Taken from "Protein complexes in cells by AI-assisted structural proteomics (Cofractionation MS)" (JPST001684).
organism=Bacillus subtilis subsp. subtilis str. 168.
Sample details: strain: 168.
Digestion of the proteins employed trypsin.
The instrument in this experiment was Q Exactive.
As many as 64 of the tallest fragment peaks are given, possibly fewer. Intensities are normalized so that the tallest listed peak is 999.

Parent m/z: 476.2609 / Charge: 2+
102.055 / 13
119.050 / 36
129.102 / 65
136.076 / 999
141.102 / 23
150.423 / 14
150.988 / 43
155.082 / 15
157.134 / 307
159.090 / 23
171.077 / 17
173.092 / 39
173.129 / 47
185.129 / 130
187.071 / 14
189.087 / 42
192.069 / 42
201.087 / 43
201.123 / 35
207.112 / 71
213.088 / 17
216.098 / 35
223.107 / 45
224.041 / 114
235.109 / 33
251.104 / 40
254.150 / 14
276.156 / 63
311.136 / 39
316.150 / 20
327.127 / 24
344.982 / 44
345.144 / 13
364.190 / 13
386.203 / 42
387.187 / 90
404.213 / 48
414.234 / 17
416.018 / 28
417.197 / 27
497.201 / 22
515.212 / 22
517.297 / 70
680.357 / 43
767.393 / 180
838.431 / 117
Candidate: no confident match
Neutral mass: 950.507 Da